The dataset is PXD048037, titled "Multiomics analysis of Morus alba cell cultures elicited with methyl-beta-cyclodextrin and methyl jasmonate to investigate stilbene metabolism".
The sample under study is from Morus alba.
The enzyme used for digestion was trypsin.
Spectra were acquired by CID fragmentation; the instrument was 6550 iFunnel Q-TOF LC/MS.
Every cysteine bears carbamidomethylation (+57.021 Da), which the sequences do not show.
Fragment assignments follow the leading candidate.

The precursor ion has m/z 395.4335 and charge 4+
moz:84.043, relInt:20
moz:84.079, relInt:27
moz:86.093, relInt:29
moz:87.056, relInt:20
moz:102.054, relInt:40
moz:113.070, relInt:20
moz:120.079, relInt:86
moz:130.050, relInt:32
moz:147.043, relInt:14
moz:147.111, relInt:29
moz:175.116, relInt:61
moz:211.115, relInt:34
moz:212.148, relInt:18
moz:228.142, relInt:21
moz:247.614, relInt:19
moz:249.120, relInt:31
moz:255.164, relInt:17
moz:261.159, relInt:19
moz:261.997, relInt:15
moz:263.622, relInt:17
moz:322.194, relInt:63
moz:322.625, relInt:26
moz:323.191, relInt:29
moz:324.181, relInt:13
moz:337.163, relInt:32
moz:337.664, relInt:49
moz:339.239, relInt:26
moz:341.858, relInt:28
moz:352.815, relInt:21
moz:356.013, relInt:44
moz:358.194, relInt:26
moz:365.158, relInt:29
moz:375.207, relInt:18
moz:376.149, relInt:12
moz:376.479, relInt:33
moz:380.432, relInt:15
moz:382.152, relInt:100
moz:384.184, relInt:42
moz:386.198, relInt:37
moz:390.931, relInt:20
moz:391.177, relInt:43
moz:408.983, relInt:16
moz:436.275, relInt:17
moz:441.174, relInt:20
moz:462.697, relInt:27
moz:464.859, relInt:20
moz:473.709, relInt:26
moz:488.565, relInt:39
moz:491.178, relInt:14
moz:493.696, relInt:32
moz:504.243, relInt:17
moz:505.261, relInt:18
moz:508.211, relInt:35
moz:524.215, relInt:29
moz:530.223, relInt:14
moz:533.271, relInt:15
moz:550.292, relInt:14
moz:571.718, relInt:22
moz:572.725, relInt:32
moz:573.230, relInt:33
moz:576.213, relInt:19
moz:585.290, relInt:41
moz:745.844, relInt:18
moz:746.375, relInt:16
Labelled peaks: 175.116 (y1), 473.709 (y7²⁺), 228.142 (b2), 375.207 (b3), 504.243 (b4), 746.375 (b6), 572.725 (b9²⁺), 211.115 (b2-NH3), 358.194 (b3-NH3), 390.931 (prec-H2O⁴⁺), 391.177 (prec-NH3⁴⁺), 84.043 (immonium E-H2O), 86.093 (immonium L/I), 102.054 (immonium E), 120.079 (immonium F), 573.230 (b9²⁺ 13C)
Ranking: {"ARFEELNMDLFR + a calcium ion in place of two protons (+37.947 Da) (site open)": "fairly confident, 90%"}
Precursor neutral mass: 1577.705 Da